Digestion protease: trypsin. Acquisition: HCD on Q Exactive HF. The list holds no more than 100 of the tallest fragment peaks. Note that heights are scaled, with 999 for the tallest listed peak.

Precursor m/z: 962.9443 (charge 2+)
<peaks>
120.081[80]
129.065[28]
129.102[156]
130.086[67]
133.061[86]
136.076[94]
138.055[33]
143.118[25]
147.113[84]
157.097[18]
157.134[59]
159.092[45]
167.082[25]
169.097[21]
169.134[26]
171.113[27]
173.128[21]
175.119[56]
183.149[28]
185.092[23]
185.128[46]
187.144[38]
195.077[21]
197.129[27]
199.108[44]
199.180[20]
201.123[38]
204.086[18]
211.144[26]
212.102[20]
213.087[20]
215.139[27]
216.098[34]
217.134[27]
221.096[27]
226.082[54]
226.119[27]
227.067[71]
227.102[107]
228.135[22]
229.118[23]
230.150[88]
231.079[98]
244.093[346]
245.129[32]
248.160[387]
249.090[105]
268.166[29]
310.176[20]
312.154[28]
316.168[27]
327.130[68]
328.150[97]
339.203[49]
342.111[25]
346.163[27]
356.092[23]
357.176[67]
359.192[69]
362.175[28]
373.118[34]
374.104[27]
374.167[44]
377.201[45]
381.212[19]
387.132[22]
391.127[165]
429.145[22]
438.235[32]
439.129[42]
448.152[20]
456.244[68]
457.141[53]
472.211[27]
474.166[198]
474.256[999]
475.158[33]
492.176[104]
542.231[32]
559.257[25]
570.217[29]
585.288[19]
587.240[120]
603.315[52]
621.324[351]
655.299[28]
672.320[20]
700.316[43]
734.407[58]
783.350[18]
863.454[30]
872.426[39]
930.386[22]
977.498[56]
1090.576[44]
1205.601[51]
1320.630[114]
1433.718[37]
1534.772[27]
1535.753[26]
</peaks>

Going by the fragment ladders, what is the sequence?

The 2+ precursor at m/z 962.9443 corresponds to a neutral mass of 1923.874 Da.

y series (read from the C-terminus; start 19.018, water plus a proton):
y1 147.113: +128.095 = K
y2 248.160: +101.047 = T
y3 377.201: +129.041 = E
y4 474.256: +97.055 = P
y5 621.324: +147.068 = F
y6 734.407: +113.083 = L/I
y7 863.454: +129.047 = E
y8 977.498: +114.044 = N
y9 1090.576: +113.078 = L/I
y10 1205.601: +115.025 = D
y11 1320.630: +115.029 = D
y12 1433.718: +113.088 = L/I
y13 1534.772: +101.054 = T
Difference between MH+ and the last y ion: 390.11 = unidentified residues

From the N-terminus, the b series, with one proton (1.007) as its origin:
b2 244.093: +243.086 = tentatively D + Q, or E + N, or G + W, order unknown
b3 391.127: +147.034 = M(+15.99)
b4 492.176: +101.049 = T

Sequence with mass gaps: (243.086 Da)M[Oxidation]TLDDLNELFPETK. L is written for L/I.

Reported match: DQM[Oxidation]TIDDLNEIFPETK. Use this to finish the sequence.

The gap of 243.086 is DQ, calculated 243.086.
Peptide mass: 1923.877 Da (calculated).

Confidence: secure, 99%
Fragment ions: y1 +K = 147.113, y2 +T = 248.160, y3 +E = 377.201, y4 +P = 474.256, y5 +F = 621.324, y6 +I = 734.407, y7 +E = 863.454, y8 +N = 977.498, y9 +L = 1090.576, y10 +D = 1205.601, y11 +D = 1320.630, y12 +I = 1433.718, y13 +T = 1534.772, b2 +DQ = 244.093, b3 +M[Oxidation] = 391.127, b4 +T = 492.176, y1-H2O = 129.102, y1-NH3 = 130.086, y2-H2O = 230.150, y3-H2O = 359.192, y4-H2O = 456.244, b2-H2O = 226.082, b2-NH3 = 227.067, b3-CH4SO = 327.130, b3-H2O = 373.118, b3-NH3 = 374.104, b4-H2O = 474.166, b8-H2O = 930.386, a2 = 216.098, int. TI-CO = 187.144, int. TI-H2O = 197.129, int. PE-CO = 199.108, int. ID-CO = 201.123, int. TI = 215.139, int. FP-CO = 217.134, int. M[Oxidation]T-CO = 221.096, int. PE = 227.102, int. LN = 228.135, int. ID = 229.118, int. M[Oxidation]T-H2O = 231.079, int. FP = 245.129, int. M[Oxidation]T = 249.090, int. PET = 328.150, int. LNE = 357.176, int. M[Oxidation]TI = 362.175, imm. F = 120.081